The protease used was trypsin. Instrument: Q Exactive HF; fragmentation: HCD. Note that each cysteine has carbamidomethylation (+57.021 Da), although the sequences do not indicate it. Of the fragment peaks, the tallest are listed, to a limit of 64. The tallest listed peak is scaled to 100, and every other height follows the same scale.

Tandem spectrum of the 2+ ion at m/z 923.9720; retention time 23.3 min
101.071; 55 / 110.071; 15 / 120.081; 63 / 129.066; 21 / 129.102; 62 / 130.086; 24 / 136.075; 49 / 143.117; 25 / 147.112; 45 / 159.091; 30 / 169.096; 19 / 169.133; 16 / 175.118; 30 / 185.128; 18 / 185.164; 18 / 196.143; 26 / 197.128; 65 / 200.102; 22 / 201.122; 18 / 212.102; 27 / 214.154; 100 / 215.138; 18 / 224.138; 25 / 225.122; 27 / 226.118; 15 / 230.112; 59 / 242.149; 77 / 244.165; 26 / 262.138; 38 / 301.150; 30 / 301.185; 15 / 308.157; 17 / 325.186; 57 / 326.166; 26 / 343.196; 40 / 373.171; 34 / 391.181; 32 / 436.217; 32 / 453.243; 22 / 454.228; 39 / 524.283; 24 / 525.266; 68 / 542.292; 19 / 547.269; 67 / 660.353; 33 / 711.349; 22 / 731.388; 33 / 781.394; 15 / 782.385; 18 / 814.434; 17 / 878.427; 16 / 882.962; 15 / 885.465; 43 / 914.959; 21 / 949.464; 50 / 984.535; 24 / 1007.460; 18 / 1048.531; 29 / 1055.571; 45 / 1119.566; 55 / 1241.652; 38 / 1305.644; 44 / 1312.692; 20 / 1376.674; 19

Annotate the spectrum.
147.112 = y1; 262.138 = y2; 391.181 = y3; 547.269 = y5; 660.353 = y6; 731.388 = y7; 878.427 = y8; 949.464 = y9; 1048.531 = y10; 1119.566 = y11; 1305.644 = y12; 1376.674 = y13; 242.149 = b2; 343.196 = b3; 542.292 = b5; 129.102 = y1-H2O; 130.086 = y1-NH3; 373.171 = y3-H2O; 885.465 = y9-CH4SO; 984.535 = y10-CH4SO; 1055.571 = y11-CH4SO; 1241.652 = y12-CH4SO; 224.138 = b2-H2O; 225.122 = b2-NH3; 325.186 = b3-H2O; 326.166 = b3-NH3; 453.243 = b4-H2O; 454.228 = b4-NH3; 524.283 = b5-H2O; 525.266 = b5-NH3; 711.349 = b6-NH3; 781.394 = b7-H2O; 782.385 = b7-NH3; 101.071 = a1; 214.154 = a2; 914.959 = parent-H2O²⁺; 185.128 = internal AL; 197.128 = internal LT-H2O; 200.102 = internal QA; 212.102 = internal TQ-H2O; 215.138 = internal LT; 230.112 = internal TQ; 301.150 = internal TQA; 159.091 = imm(W)

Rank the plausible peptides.
QLTQAWAVAM(ox)ALGVEDK
Confidence in the match: very high, 99%

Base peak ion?
The peak at m/z 214.154 belongs to a2, i.e. the first 2 residues (QL), charge 1+, minus CO.

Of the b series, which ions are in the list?
b2, b3 and b5.

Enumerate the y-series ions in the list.
y1, y2, y3, y5, y6, y7, y8, y9, y10, y11, y12 and y13.

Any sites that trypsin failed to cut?
No missed cleavages.